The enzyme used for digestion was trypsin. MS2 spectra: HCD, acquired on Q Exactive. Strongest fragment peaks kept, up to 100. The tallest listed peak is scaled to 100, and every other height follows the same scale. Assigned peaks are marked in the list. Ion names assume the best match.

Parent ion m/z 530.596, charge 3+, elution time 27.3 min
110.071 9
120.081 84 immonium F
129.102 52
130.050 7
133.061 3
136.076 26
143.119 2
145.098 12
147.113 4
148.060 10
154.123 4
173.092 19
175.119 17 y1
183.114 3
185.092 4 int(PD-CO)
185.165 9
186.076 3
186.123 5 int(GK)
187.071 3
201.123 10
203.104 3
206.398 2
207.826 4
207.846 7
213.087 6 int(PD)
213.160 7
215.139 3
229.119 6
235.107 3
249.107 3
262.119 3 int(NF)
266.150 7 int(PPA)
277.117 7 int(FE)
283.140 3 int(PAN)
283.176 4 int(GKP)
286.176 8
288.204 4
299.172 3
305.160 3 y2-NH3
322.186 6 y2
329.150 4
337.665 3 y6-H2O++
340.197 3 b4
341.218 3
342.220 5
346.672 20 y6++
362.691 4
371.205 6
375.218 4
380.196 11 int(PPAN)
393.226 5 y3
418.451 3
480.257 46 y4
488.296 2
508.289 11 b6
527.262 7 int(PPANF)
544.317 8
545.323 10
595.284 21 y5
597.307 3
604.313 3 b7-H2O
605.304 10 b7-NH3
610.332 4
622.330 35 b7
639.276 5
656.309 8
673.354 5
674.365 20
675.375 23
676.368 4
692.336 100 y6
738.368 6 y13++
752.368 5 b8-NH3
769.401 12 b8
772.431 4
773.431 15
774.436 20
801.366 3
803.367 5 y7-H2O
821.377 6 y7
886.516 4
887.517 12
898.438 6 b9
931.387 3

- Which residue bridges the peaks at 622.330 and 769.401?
  A residue mass of 147.068, that of phenylalanine (F), matches the observed gap of 147.071.

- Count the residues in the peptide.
  The peptide is 15 residues long.

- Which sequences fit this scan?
  #1 GGKPPANFEPDSAFR | 99%

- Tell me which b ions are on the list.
  b4, b6, b7, b8 and b9.

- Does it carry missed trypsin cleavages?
  Missed sites: 0.

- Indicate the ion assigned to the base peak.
  Assignment for m/z 692.336: y6, i.e. the last 6 residues (PDSAFR), charge 1+.